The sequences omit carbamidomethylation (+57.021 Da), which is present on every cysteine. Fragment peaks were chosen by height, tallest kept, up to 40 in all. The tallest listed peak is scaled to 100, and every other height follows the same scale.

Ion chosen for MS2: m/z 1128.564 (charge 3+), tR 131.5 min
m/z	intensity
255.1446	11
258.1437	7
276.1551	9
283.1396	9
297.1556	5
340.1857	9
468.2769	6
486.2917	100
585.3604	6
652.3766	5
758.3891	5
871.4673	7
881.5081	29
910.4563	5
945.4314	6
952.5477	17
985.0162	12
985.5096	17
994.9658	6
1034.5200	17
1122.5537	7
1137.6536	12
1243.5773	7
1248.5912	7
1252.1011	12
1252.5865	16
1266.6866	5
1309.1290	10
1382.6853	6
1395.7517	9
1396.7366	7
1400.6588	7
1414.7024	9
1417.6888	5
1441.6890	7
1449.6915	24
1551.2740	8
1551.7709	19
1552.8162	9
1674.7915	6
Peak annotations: y2 276.1551 | y4 486.2917 | y5 585.3604 | y8 881.5081 | y9 952.5477 | y11 1137.6536 | y13 1395.7517 | y27^2 1417.6888 | y30^2 1551.2740 | b4 283.1396 | b9 758.3891 | b10 871.4673 | b15 1414.7024 | b20^2 945.4314 | b21^2 994.9658 | b30^2 1449.6915 | y2-H2O 258.1437 | y4-H2O 468.2769 | y24-NH3^2 1248.5912 | b26-NH3^2 1243.5773 | a4 255.1446 | p-H2O^3 1122.5537 | int. APQ 297.1556 | int. PLE 340.1857 | y30^2+i 1551.7709
Suggested sequence: GPGAPGLAHLQESQAGSDTDVEEGKAPQAVPLEK (confidence 90%)
Modified residues: none | Formula: C144H231N41O53 | Calculated mass: 3382.6641 Da | Cleavages seen: 13 of 33 | Species: Homo sapiens | Observed mass: 3382.670 Da

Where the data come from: Sample from Homo sapiens. Recorded for this sample: strain: LoVo. The digestion used trypsin. Fragmented using HCD.